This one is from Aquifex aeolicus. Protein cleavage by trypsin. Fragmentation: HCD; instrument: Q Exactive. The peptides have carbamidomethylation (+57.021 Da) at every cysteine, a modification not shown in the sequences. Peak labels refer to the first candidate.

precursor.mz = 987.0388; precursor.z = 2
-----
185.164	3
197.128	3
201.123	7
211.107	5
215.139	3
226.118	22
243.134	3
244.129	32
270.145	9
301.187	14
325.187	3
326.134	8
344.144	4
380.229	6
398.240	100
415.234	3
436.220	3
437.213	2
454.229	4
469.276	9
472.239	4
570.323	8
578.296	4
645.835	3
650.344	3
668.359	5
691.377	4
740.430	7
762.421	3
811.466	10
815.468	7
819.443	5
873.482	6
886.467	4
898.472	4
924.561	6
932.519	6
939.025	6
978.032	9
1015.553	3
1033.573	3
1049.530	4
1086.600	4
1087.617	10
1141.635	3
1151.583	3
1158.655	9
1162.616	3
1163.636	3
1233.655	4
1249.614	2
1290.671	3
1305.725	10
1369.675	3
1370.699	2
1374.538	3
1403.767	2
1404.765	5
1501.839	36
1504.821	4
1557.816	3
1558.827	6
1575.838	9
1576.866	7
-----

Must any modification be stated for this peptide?
None.

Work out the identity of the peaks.
* 301.187 = y3+
* 398.240 = y4+
* 469.276 = y5+
* 570.323 = y6+
* 740.430 = y8+
* 811.466 = y9+
* 924.561 = y10+
* 1087.617 = y11+
* 1158.655 = y12+
* 1305.725 = y13+
* 1501.839 = y15+
* 815.468 = y16++
* 344.144 = b3+
* 472.239 = b4+
* 668.359 = b6+
* 886.467 = b8+
* 1049.530 = b9+
* 1162.616 = b10+
* 1233.655 = b11+
* 1290.671 = b12+
* 645.835 = b12++
* 1403.767 = b13+
* 1504.821 = b14+
* 1575.838 = b15+
* 380.229 = y4-H2O+
* 1141.635 = y12-NH3+
* 211.107 = b2-H2O+
* 326.134 = b3-H2O+
* 454.229 = b4-H2O+
* 650.344 = b6-H2O+
* 1557.816 = b15-H2O+
* 1558.827 = b15-NH3+
* 201.123 = a2+
* 978.032 = precursor-H2O++
* 197.128 = internal-PV
* 215.139 = internal-IT
* 244.129 = internal-DK
* 270.145 = internal-TAP
* 415.234 = internal-PVFA
* 578.296 = internal-PVFAY
* 691.377 = internal-PVFAYI

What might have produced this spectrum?
- EVDKPVFAYIAGITAPPGK [99%]

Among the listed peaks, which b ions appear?
b3, b4, b6, b8, b9, b10, b11, b12, b13, b14 and b15.

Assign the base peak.
The ion at m/z 398.240 is y4+, corresponding to the last 4 residues (PPGK), charge 1+.